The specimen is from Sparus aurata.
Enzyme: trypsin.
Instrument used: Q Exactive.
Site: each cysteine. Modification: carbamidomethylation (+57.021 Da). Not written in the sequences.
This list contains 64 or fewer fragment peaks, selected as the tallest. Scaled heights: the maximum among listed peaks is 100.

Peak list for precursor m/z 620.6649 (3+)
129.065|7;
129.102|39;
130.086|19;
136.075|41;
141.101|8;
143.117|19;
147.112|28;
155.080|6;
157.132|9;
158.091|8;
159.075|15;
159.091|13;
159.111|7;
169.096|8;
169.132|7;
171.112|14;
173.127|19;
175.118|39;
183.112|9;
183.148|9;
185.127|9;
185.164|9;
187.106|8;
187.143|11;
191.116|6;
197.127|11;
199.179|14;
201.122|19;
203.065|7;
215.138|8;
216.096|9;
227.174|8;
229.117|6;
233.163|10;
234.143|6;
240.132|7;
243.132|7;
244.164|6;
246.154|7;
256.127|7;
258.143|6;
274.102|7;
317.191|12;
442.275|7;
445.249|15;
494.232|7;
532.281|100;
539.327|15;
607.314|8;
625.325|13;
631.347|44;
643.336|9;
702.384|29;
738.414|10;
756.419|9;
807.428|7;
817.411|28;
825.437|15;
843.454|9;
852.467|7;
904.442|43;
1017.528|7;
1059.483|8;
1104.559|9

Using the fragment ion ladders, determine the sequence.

The precursor at m/z 620.6649, charge 3+, has a neutral mass of 1858.973 Da.

From a start of water plus a proton (19.018), the y ions read from the C-terminal end:
y1 175.118: +156.100 = R
y2 246.154: +71.036 = A
y3 317.191: +71.037 = A
y4 445.249: +128.058 = Q
y5 532.281: +87.032 = S
y6 631.347: +99.066 = V
y7 702.384: +71.037 = A
y8 817.411: +115.027 = D
y9 904.442: +87.031 = S
y10 1017.528: +113.086 = L/I
y11 1104.559: +87.031 = S
Intact peptide (MH+) less the final y ion: 755.42 = a stretch of undetermined residues

With a proton (1.007) as the starting point, the b ladder from the N-terminus reads:
b2 159.075: +158.068 = a gap that may be A + S, or G + T (this step gives no order)
b 643.336: +484.261 = a stretch of undetermined residues
b 756.419: +113.083 = L/I
b 843.454: +87.035 = S

So far the sequence reads <158.068><484.261>LSLSDAVSQAAR, with masses in place of the unread parts. Leu and Ile weigh the same, so both are written L.

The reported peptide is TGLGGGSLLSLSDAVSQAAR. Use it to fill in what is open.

158.068 Da is TG, whose residues add up to 158.069.
484.261 Da is LGGGSL, whose residues add up to 484.265.
Peptide mass: 1858.975 Da (calculated).

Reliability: 99%
Interpreted peaks: 175.12 (y1), 246.15 (y2), 317.19 (y3), 445.25 (y4), 532.28 (y5), 631.35 (y6), 702.38 (y7), 817.41 (y8), 904.44 (y9), 1017.53 (y10), 1104.56 (y11), 159.08 (b2), 643.34 (b8), 756.42 (b9), 843.45 (b10), 158.09 (y1-NH3), 625.33 (b8-H2O), 738.41 (b9-H2O), 825.44 (b10-H2O), 244.16 (a3), 143.12 (int GL-CO), 159.11 (int VS-CO), 169.10 (int VS-H2O), 171.11 (int GL), 173.13 (int SL-CO), 183.11 (int SL-H2O), 187.11 (int VS), 199.18 (int LL-CO), 201.12 (int SL), 203.07 (int SD), 216.10 (int SQ), 227.17 (int LL), 240.13 (int GSL-H2O), 258.14 (int GSL), 274.10 (int SDA)